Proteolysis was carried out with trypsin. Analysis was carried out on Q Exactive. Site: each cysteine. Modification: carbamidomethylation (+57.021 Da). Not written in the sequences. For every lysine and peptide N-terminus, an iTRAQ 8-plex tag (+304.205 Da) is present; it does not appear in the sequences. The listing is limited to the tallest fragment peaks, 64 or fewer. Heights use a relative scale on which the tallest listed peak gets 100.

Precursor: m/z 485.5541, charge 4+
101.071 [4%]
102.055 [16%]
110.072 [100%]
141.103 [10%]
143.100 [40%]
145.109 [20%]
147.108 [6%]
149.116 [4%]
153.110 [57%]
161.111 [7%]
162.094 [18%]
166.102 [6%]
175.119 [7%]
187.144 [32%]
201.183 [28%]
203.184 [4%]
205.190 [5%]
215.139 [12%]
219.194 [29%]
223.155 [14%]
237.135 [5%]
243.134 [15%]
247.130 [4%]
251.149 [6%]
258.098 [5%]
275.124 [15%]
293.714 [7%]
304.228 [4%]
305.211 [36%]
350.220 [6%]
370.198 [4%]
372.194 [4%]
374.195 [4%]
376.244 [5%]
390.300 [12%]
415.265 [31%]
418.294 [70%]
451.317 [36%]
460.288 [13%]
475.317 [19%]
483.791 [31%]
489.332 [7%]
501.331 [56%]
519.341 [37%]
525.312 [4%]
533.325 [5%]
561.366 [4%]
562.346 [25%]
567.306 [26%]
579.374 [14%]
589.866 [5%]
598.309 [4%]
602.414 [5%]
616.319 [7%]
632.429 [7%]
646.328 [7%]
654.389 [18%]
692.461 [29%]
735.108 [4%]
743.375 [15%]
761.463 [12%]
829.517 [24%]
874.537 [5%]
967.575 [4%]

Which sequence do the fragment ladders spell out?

The precursor has m/z 485.5541 and charge 4+, which gives a neutral mass of 1938.187 Da.

y ions, from the C-terminus, starting at water plus a proton (19.018):
y1 451.317: +432.299 = K(+304.21)
y2 579.374: +128.057 = Q
y3 692.461: +113.087 = L/I
y4 829.517: +137.056 = H
From the last y ion up to MH+: 1109.68 = a stretch of undetermined residues

The b series goes from the N-terminus, and its starting value is a proton (1.007):
b1 418.294: +417.287 = L/I with the terminal +304.21
b2 519.341: +101.047 = T
b3 632.429: +113.088 = L/I
b4 761.463: +129.034 = E

Between the cleavages of b 761.463 and y 829.517, by the precursor mass: 349.22 = a stretch of undetermined residues

Combined: LTLE[gap 349.22]HLQK. These steps give only the mass of each gap. Leu and Ile weigh the same, so both are written L.

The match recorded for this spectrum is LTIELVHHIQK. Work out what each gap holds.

349.22 = LVH (calculated 349.211)
Its calculated mass is 1938.188 Da, and the precursor gives 1938.187.

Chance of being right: 99%
Peak identities: 101.07 Imm-Q | 102.06 Imm-E | 110.07 Imm-H | 187.14 TI-CO internal | 215.14 TI internal | 223.16 HI-CO internal | 237.14 VH internal | 243.13 IE internal | 247.13 HH-CO internal | 251.15 HI internal | 275.12 HH internal | 305.21 whole tag | 350.22 LVH internal | 390.30 a1 | 415.27 y4++ | 418.29 b1 | 451.32 y1 | 483.79 y5++ | 501.33 b2-H2O | 519.34 b2 | 533.33 y6++ | 561.37 y2-H2O | 562.35 y2-NH3 | 579.37 y2 | 589.87 y7++ | 632.43 b3 | 654.39 y8++ | 692.46 y3 | 761.46 b4 | 829.52 y4